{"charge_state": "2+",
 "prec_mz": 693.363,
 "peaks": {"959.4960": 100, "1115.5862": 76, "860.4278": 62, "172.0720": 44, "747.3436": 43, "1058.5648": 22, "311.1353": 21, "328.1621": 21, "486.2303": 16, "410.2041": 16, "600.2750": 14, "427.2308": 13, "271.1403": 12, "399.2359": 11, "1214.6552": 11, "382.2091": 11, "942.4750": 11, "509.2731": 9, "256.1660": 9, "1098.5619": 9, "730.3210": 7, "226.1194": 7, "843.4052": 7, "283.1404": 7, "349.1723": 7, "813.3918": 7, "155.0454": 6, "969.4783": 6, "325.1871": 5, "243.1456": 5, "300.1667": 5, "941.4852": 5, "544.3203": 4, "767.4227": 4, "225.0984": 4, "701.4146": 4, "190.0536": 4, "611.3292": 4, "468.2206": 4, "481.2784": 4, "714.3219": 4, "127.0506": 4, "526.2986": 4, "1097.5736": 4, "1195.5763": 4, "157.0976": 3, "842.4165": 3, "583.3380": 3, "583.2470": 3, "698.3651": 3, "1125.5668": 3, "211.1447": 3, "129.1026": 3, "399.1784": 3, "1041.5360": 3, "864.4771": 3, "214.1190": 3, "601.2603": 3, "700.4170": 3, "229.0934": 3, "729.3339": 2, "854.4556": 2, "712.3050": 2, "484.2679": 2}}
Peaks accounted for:
349.1723	y3
486.2303	y4
600.2750	y5
747.3436	y6
860.4278	y7
959.4960	y8
1058.5648	y9
1115.5862	y10
1214.6552	y11
172.0720	b2
271.1403	b3
328.1621	b4
427.2308	b5
526.2986	b6
129.1026	y1-18
468.2206	y4-18
583.2470	y5-17
729.3339	y6-18
730.3210	y6-17
842.4165	y7-18
843.4052	y7-17
941.4852	y8-18
942.4750	y8-17
1041.5360	y9-17
1097.5736	y10-18
1098.5619	y10-17
155.0454	b2-17
311.1353	b4-17
410.2041	b5-17
509.2731	b6-17
243.1456	a3
300.1667	a4
399.2359	a5
157.0976	internal-VG
214.1190	internal-NV
225.0984	internal-HS
256.1660	internal-VGV
399.1784	internal-FNH
Best hit: GNVGVVIFNHSDK (prob. 99%)
PTMs: none
Chemical formula: C61H96N18O19
Calculated mass: 1384.7099 Da
Intensity explained: 85%
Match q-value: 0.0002
Protein match: Deoxyuridine 5'-triphosphate nucleotidohydrolase (LOC113499695, A0A7E5W6C9)
Position in protein: 88-100
Species: Trichoplusia ni
Order taken from the database: G1-N2, S11-K13

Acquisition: Species listed for the study: Spodoptera frugiperda and Trichoplusia ni. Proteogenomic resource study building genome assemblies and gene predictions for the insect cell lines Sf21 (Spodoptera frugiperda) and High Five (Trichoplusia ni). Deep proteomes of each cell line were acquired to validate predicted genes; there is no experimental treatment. Sample conditions: strain: High Five; material: cells; extract: tryptic peptides, high pH reversed-phase prefractionated; method: MaxQuant Andromeda peak list, HCD FTMS. Digestion of the proteins employed trypsin. Peaks come from MaxQuant's processed lists, in which most multiply charged fragments are given as 1+.